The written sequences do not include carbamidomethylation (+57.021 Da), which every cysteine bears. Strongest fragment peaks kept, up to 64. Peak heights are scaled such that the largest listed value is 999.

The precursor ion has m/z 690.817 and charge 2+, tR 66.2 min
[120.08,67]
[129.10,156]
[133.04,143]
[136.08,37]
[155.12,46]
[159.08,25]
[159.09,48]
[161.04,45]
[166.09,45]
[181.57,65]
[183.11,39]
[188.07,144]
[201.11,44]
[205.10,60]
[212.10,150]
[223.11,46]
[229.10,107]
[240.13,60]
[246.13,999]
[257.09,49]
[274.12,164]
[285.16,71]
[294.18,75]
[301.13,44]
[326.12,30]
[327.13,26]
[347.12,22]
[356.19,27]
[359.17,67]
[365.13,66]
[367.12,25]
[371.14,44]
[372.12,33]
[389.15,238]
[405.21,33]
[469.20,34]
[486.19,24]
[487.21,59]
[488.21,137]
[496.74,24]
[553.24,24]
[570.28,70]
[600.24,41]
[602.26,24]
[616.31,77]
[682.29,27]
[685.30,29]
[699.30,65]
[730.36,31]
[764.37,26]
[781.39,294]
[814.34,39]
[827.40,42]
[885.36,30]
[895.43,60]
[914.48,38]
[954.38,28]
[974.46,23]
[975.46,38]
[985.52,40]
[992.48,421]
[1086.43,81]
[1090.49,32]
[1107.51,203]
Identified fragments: imm F (120.08), a1 (133.04), y1 (166.09), internal-PN (212.10), a2 (246.13), b2 (274.12), y2 (294.18), internal-DPN (327.13), internal-PNF (359.17), b3-H2O (371.14), b3 (389.15), y3-H2O (405.21), internal-PNFE (488.21), b5 (600.24), internal-PNFEK (616.31), y6-NH3 (764.37), y6 (781.39), y7 (895.43), y8-NH3 (975.46), y8 (992.48), y9-NH3 (1090.49), y9 (1107.51)
What it could be:
- CIDPNPNFEKF, almost certain
Chemical formula: C62H89N15O19S | Monoisotopic mass: 1379.6180 Da | Matched intensity: 63% | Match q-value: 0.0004 | Protein: Thiol S-methyltransferase TMT1A (TMT1A, Q9H8H3) | Location: 96-106 | Taxon: Homo sapiens | Neutral mass: 1379.619 Da | Cleavage: one end was not made by the enzyme | Order not fixed by the main ion series: C1-I2, P6-E9

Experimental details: Sample source (organism): Homo sapiens. The peptides come from proteins digested with chymotrypsin. Instrument used: Orbitrap Eclipse. Fragmentation used: HCD.